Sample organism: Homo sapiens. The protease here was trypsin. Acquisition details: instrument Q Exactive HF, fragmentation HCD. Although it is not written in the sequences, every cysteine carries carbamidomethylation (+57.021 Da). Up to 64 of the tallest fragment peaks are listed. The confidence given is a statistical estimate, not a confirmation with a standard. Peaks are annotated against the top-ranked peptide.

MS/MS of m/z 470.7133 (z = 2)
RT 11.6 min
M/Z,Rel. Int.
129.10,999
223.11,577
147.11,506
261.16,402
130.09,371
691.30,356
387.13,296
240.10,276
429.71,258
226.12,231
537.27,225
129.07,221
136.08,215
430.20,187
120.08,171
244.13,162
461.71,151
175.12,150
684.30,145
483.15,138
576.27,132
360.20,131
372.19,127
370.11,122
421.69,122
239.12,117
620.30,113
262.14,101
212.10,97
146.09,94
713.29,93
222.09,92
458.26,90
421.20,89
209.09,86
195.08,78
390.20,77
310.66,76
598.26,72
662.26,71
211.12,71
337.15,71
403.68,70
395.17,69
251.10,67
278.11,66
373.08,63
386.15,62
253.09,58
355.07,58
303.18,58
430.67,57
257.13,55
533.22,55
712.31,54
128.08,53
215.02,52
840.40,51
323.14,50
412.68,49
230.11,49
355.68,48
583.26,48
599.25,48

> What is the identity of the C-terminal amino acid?
Lysine, i.e. K.

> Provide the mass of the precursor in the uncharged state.
A neutral mass of 939.412 Da follows from (m/z − 1.00728) × 2.

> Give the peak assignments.
147.11 is y1; 261.16 is y2; 390.20 is y3; 537.27 is y4; 684.30 is y5; 257.13 is b2; 129.10 is y1-H2O; 130.09 is y1-NH3; 244.13 is y2-NH3; 372.19 is y3-H2O; 620.30 is y5-CH4SO; 239.12 is b2-H2O; 240.10 is b2-NH3; 386.15 is b3-H2O; 387.13 is b3-NH3; 533.22 is b4-H2O; 662.26 is b5-H2O; 461.71 is precursor-H2O^2; 120.08 is imm F

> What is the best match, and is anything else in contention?
  QQM[Oxidation]FENK [very strong]

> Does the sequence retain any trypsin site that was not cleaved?
Missed cleavages: none.

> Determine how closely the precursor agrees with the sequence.
The mass error is 0.0 ppm, as the calculated m/z is 470.7133.

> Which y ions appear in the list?
y1, y2, y3, y4 and y5.

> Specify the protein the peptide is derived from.
STE20-like serine/threonine-protein kinase (SLK, Q9H2G2), residues 478 to 484.